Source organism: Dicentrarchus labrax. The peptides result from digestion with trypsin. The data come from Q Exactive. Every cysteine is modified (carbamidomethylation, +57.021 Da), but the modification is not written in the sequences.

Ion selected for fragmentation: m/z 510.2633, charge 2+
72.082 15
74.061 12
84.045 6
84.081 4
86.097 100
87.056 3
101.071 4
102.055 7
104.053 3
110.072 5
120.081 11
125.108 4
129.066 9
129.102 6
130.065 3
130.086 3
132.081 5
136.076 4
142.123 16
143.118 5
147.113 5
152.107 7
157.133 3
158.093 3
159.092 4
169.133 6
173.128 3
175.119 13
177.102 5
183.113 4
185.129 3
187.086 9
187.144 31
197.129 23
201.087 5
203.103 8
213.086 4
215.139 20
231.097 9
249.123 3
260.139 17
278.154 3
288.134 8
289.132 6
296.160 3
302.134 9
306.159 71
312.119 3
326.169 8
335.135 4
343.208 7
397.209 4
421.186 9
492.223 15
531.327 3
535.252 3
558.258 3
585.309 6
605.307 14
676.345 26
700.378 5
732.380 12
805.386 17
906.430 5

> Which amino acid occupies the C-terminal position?
Arginine, written R.

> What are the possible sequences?
LTEALADMR [0.99]

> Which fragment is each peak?
imm T (74.061) | imm E-18 (84.045) | imm L/I (86.097) | imm E (102.055) | imm M (104.053) | int. AL-28 (157.133) | y1-17 (158.093) | y1 (175.119) | int. AL (185.129) | a2 (187.144) | b2-18 (197.129) | int. EA (201.087) | int. TE-28 (203.103) | int. TE-18 (213.086) | b2 (215.139) | int. TE (231.097) | y2-17 (289.132) | int. TEA (302.134) | y2 (306.159) | b3-18 (326.169) | b4-18 (397.209) | y3 (421.186) | y4 (492.223) | y5 (605.307) | y6 (676.345) | y7 (805.386) | y8 (906.430)